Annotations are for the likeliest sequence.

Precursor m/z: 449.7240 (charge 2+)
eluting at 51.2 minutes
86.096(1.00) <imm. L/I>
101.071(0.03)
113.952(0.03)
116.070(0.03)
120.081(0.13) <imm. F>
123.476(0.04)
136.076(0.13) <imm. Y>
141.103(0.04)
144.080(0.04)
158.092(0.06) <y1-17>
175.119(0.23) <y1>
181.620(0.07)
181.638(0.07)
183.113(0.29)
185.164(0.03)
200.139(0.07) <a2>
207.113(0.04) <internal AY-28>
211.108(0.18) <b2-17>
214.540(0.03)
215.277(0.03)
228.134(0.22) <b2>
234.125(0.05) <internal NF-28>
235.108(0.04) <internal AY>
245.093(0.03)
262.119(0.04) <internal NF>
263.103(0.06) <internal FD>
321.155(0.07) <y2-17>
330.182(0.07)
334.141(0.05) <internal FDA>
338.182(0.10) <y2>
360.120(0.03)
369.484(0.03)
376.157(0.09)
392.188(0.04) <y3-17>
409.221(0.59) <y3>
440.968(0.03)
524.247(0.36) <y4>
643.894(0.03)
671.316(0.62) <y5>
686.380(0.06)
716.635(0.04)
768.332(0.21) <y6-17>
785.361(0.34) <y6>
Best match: LNFDAYR (confident)
Mods: none
Monoisotopic mass: 897.4345 Da
Error: -1.1 ppm
Matched intensity: 80%
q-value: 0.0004
Measured neutral mass: 897.433 Da
Order not shown by the fragments: none

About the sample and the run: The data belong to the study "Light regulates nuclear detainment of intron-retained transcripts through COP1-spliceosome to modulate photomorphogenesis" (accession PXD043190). Biological source: Arabidopsis thaliana. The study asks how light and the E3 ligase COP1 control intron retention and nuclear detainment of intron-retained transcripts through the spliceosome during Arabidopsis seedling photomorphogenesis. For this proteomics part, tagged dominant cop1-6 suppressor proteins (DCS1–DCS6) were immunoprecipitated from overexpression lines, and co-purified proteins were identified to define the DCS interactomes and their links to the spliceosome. The sample: genotype: DCS2 overexpression (YFP tag); treatment: immunoprecipitation bait DCS2 (YFP tag). For digestion, trypsin was used. Fragment spectra were generated by HCD and measured on Orbitrap Fusion.